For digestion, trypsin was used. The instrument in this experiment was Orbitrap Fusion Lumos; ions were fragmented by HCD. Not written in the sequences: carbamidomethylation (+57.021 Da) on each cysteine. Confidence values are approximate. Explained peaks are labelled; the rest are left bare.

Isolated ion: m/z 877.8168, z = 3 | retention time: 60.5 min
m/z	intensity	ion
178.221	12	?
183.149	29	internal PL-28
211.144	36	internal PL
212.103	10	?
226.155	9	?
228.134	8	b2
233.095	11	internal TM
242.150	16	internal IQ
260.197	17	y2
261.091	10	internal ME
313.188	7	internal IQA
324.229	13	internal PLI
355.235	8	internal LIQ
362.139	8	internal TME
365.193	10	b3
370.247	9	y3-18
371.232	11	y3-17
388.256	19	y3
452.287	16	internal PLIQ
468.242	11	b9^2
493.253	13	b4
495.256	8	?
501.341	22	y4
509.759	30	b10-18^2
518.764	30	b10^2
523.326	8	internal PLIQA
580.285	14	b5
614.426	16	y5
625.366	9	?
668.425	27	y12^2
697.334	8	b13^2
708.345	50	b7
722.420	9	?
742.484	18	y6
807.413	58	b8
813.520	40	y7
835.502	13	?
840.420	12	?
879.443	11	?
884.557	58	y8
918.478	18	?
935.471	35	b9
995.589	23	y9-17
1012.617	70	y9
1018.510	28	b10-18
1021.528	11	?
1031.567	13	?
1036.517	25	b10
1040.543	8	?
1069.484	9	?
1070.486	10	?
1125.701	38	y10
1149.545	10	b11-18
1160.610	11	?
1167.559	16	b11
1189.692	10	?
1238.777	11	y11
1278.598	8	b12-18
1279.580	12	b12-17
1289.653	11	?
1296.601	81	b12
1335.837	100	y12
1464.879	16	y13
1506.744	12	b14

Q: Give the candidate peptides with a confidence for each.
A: NLHQSGAVQTMEPLIQAAQLLQLK (prob. 99%)

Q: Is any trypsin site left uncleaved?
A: Zero missed sites.

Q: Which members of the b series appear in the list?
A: b2, b3, b4, b5, b7, b8, b9, b10, b11, b12, b13 and b14.